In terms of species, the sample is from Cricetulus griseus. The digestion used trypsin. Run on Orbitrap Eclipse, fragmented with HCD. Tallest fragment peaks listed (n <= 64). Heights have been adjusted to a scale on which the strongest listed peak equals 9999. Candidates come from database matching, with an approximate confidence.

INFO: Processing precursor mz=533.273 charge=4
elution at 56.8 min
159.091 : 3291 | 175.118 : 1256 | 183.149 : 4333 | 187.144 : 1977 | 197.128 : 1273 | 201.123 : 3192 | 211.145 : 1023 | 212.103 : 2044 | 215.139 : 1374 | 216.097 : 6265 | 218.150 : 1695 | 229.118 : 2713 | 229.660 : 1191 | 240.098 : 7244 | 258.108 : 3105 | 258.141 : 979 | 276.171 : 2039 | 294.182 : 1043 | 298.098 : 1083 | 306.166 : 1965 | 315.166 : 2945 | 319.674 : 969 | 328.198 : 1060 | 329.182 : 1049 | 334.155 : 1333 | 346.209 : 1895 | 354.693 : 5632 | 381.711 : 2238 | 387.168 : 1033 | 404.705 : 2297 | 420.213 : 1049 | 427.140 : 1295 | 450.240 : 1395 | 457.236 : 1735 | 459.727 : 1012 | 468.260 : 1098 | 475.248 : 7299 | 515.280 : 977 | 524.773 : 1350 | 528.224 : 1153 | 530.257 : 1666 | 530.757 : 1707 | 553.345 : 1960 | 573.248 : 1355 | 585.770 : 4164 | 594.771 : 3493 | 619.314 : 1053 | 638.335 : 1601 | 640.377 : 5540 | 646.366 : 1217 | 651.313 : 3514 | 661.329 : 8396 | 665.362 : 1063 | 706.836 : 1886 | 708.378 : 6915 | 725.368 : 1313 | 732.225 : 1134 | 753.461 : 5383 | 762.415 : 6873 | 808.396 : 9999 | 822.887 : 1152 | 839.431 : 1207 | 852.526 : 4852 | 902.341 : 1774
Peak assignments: 276.17 is b2; 294.18 is b5++; 381.71 is y6++; 450.24 is y7++; 530.26 is y8++; 530.76 is y8++ 13C; 585.77 is y9-H2O++; 594.77 is y9++; 619.31 is b15+++; 651.31 is y10++; 665.36 is y5; 706.84 is y11-NH3++; 762.42 is y6; 822.89 is y13++
Best candidate: FKPITNQIEC[Carbamidomethyl]HPYLNQK
Estimated probability: 99%
Close rivals: none close
Modifications: carbamidomethylation on C10; Molecular formula: C96H148N26O27S; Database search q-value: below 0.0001; Neutral mass: 2129.063 Da; Residues whose order the peaks leave open: F1-K2, P3-I4, N6-Q7, Y13-N15, Q16-K17
Probably co-isolated: EQFWEQAK [z=2] - 218.15 is y2; 258.11 is b2; 346.21 is y3; 475.25 is y4; 661.33 is y5; 808.40 is y6